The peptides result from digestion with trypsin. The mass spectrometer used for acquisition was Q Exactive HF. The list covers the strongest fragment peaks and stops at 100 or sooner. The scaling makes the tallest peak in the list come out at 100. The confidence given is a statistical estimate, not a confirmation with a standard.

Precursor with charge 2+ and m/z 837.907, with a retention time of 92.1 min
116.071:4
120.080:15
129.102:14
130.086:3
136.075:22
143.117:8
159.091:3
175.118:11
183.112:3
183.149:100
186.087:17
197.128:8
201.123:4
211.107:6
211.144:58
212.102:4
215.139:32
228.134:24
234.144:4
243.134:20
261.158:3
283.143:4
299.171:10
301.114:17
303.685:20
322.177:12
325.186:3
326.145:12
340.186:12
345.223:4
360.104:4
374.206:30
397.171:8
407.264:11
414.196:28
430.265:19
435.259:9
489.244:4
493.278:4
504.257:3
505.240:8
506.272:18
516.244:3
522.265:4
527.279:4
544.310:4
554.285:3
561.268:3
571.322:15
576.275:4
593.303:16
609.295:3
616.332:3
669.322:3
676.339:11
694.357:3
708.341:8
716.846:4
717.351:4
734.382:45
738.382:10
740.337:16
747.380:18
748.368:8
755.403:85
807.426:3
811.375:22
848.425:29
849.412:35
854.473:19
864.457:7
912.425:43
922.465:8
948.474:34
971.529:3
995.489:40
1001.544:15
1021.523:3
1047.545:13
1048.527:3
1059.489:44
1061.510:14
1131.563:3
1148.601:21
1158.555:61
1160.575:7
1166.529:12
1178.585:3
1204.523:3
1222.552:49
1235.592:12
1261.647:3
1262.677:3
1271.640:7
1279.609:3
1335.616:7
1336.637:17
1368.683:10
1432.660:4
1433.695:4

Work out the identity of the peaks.
175.118 [y1] | 506.272 [y4] | 593.303 [y5] | 740.337 [y6] | 811.375 [y7] | 912.425 [y8] | 1059.489 [y9] | 1222.552 [y10] | 716.846 [y12^2] | 243.134 [b2] | 340.186 [b3] | 616.332 [b5] | 489.244 [y4-NH3] | 576.275 [y5-NH3] | 676.339 [y6-CH4SO] | 747.380 [y7-CH4SO] | 848.425 [y8-CH4SO] | 995.489 [y9-CH4SO] | 1158.555 [y10-CH4SO] | 1271.640 [y11-CH4SO] | 1368.683 [y12-CH4SO] | 708.341 [y12-NH3^2] | 322.177 [b3-H2O] | 435.259 [b4-H2O] | 215.139 [a2] | 374.206 [int PIY] | 120.080 [immonium F] | 136.075 [immonium Y] | 717.351 [y12^2 13C]

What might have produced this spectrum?
- ELPIYFTAM(+15.99)SPSFR: very likely
Probable second peptide in the scan: INADIFFVPNNPVSK (2+, m/z 837.95): 228.134 [b2] | 234.144 [y2] | 299.171 [b3] | 414.196 [b4] | 430.265 [y4] | 527.279 [b5] | 544.310 [y5] | 755.403 [y7] | 854.473 [y8] | 1001.544 [y9] | 1148.601 [y10]